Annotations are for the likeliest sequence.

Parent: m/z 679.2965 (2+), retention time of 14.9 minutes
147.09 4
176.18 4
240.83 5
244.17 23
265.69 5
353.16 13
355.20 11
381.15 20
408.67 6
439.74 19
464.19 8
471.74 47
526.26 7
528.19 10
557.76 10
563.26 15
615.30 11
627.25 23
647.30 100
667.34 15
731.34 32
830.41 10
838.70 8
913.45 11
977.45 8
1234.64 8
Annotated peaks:
mz,ion
244.17,y2
731.34,y6
830.41,y7
977.45,y8
557.76,y9++
381.15,b4
528.19,b5
627.25,b6
355.20,y3-NH3
667.34,y6-CH4SO
913.45,y8-CH4SO
464.19,b5-CH4SO
353.16,a4
647.30,precursor-CH4SO++
Candidate: DAGHM[Oxidation]VPM[Oxidation]DQPK (confidence 0.90)
Monoisotopic mass: 1356.5802 Da | Precursor error: -1.3 ppm | Bond coverage: 5 of 11 | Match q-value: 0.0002 | Neutral mass: 1356.578 Da | Residues the ladder does not order: D1-G3, P7-Q10, P11-K12

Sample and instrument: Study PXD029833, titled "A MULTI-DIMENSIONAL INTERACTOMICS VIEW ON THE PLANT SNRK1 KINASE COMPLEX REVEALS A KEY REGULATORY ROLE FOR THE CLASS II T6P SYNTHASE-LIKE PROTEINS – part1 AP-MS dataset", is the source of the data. Sample source (organism): Arabidopsis thaliana. Digest: trypsin.